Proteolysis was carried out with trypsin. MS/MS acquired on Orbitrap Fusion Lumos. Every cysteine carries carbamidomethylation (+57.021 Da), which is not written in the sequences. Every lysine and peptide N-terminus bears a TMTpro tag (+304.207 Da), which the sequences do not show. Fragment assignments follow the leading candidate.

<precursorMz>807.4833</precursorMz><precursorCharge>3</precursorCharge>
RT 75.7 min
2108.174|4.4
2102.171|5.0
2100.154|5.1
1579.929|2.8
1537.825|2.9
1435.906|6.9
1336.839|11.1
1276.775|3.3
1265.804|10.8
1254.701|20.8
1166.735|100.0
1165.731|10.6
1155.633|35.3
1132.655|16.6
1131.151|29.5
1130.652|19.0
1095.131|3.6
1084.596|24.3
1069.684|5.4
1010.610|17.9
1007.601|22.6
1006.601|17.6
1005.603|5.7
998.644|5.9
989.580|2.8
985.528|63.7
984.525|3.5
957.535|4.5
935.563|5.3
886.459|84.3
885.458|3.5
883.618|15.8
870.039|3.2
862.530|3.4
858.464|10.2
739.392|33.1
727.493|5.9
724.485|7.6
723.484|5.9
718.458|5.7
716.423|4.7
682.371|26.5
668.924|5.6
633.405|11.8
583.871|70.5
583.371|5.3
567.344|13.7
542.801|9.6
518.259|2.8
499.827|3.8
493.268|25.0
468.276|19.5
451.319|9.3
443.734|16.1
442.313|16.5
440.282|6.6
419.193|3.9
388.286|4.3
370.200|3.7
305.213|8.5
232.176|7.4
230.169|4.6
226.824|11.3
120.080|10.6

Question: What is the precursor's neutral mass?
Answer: 2419.428 Da, from (m/z − 1.00728) × 3.

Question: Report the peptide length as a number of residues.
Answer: Peptide length = 14 residues.

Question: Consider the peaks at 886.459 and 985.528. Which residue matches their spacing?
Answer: The two peaks differ by 99.069; this matches valine (V), residue mass 99.068.

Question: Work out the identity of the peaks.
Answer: F immonium 120.080, intact tag 305.213, int(VDGF) 419.193, a1 440.282, y2++ 442.313, y1 451.319, b1 468.276, y3++ 499.827, b2 567.344, y5++ 583.871, y6++ 633.405, y7++ 668.924, b3 682.371, int(PADK) 716.423, y8++ 718.458, b4 739.392, a5 858.464, y11++ 870.039, y2 883.618, b5 886.459, a6 957.535, b6 985.528, y3 998.644, y4 1069.684, b7 1084.596, b8 1155.633, y5 1166.735, b9 1254.701, y6 1265.804, y7 1336.839, y8 1435.906, b12 1537.825

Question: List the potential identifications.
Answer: YVDGFVVAVPADKK, probability 99%